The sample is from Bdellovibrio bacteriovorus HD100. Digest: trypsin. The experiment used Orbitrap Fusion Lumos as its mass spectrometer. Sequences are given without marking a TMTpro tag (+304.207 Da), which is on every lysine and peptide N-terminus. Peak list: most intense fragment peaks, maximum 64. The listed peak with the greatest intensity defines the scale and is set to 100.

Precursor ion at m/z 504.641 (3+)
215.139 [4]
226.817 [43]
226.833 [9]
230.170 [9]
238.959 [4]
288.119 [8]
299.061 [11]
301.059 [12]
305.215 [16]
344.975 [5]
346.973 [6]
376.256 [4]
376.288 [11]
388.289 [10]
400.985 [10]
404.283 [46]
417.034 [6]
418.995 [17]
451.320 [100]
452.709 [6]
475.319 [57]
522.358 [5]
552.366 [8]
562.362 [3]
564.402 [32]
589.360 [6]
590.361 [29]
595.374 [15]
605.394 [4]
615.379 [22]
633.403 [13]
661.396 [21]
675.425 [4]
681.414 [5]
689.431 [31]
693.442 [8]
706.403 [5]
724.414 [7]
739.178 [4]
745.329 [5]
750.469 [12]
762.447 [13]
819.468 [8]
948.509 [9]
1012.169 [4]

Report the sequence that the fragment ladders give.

At charge 3+, a precursor m/z of 504.641 gives a neutral mass of 1510.901 Da.

Reading the y ions from the C-terminus, with water plus a proton (19.018) as the start:
y1 451.320: +432.302 = K(+304.21)
y2 564.402: +113.082 = L/I
y3 693.442: +129.040 = E
y4 750.469: +57.027 = G
Final y -> MH+: 761.44 = a gap (residues unknown)

b ladder as read from the N-terminus, with a proton (1.007) as the base:
b1 404.283: +403.276 = V with the terminal +304.21
b2 475.319: +71.036 = A
b3 661.396: +186.077 = W
b4 762.447: +101.051 = T
b5 819.468: +57.021 = G
b6 948.509: +129.041 = E
The last b ion falls 545.39 short of MH+ minus water, which corresponds to a gap that could be K(+304.21) + L/I

Record: peptide VAWTGELK, matched; mass 1510.900 Da, calculated. Telling L from I takes more than these masses.

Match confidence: confident
Matched peaks: 451.32 (y(1)); 475.32 (b(2)); 404.28 (b(1)); 564.40 (y(2)); 661.40 (b(3)); 305.22 (cleaved tag); 762.45 (b(4)); 633.40 (a(3)); 750.47 (y(4)); 376.29 (a(1)); 948.51 (b(6)); 693.44 (y(3)); 288.12 (internal TGE); 819.47 (b(5))